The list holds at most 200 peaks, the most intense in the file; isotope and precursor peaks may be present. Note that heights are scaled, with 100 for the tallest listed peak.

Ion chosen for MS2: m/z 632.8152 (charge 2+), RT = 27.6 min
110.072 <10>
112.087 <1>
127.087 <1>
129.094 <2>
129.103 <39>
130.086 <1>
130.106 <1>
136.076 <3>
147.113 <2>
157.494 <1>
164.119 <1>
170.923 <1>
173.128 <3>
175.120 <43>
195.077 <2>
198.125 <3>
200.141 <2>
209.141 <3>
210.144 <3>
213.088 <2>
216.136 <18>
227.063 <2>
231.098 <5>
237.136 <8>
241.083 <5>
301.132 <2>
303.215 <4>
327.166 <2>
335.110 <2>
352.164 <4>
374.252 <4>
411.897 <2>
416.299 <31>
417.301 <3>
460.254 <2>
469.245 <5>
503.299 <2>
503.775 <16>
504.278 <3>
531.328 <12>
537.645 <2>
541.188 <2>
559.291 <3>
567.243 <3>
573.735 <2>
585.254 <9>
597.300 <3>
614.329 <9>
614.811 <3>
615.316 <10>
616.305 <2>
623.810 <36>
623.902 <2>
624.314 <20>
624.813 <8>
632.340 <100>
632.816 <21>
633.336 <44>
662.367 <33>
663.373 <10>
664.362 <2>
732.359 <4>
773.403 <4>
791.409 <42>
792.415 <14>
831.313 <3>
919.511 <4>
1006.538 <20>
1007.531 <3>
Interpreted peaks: 175.120 (y1+), 791.409 (y6+), 623.810 (precursor-H2O++), 662.367 (y5+), 416.299 (y3+), 632.816 (precursor++), 1006.538 (y8+), 624.314 (precursor-H2O++ isotope), 216.136 (int(SK)), 503.775 (y8++), 792.415 (y6+ isotope), 531.328 (y4+), 663.373 (y5+ isotope), 585.254 (b5-H2O+), 624.813 (precursor-H2O++ 2nd isotope), 241.083 (b2-H2O+), 231.098 (a2+), 919.511 (y7+), 773.403 (y6-H2O+), 303.215 (y2+), 198.125 (int(SK-H2O)), 417.301 (y3+ isotope), 559.291 (y9-H2O++), 504.278 (y8++ isotope), 831.313 (b7-H2O+), 460.254 (y7++), 112.087 (R-NH3 immonium)
First choice: EESKEMDIKR, probability 0.99
Mods: none
Formula: C51H89N15O20S
Calculated mass: 1263.6129 Da
Error: +2.3 ppm
Matched intensity: 55%
Backbone bonds with an ion: 8 of 9
From protein: E3 ubiquitin-protein ligase HUWE1 (HUWE1, Q7Z6Z7)
Protein's organism: Homo sapiens
Precursor neutral mass: 1263.616 Da
Stretches of unproven order: none

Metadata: The sample under study is from Homo sapiens. Fragmentation = HCD.